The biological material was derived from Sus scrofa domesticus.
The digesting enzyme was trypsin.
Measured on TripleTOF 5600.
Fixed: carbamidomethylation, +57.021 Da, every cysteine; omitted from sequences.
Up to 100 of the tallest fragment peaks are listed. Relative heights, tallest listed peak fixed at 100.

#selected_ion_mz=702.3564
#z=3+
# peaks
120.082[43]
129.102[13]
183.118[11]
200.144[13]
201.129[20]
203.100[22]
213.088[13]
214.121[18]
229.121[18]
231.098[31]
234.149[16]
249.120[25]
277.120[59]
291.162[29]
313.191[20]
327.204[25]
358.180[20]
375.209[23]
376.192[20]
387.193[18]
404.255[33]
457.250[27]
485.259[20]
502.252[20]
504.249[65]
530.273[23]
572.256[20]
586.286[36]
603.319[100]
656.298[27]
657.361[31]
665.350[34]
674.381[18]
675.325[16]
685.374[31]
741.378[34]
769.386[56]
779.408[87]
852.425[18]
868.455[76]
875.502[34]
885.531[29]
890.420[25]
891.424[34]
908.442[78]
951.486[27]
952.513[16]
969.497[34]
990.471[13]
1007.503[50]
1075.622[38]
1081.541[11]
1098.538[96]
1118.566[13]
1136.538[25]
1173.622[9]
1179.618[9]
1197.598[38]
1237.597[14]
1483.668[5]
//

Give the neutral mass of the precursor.
With 1.00728 as the proton mass, (m/z − 1.00728) × 3 = 2104.047 Da.

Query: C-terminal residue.
K (lysine).

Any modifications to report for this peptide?
Yes; cyclisation to pyroglutamate on the N-terminus.

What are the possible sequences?
(-17.03)-QKGPDFLVTEVENGGFLGSK
Assignment confidence: 0.99
Other possibilities: none

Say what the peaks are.
- 234.149: y2
- 291.162: y3
- 404.255: y4
- 665.350: y7
- 779.408: y8
- 908.442: y9
- 1007.503: y10
- 504.249: y10++
- 1136.538: y11
- 1237.597: y12
- 656.298: b6
- 769.386: b7
- 868.455: b8
- 969.497: b9
- 485.259: b9++
- 1098.538: b10
- 1197.598: b11
- 129.102: y1-H2O
- 890.420: y9-H2O
- 891.424: y9-NH3
- 990.471: y10-NH3
- 1118.566: y11-H2O
- 376.192: b4-H2O
- 951.486: b9-H2O
- 1081.541: b10-NH3
- 1179.618: b11-H2O
- 203.100: internal-TE-CO
- 231.098: internal-TE
- 120.082: imm. F

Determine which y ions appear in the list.
y2, y3, y4, y7, y8, y9, y10, y11 and y12.

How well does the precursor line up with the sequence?
Expected m/z 702.3565; deviation -0.1 ppm.

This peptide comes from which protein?
Pyruvate kinase (PKM, A0A0B8S031), residues 187 to 206.

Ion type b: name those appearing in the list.
b6, b7, b8, b9, b10 and b11.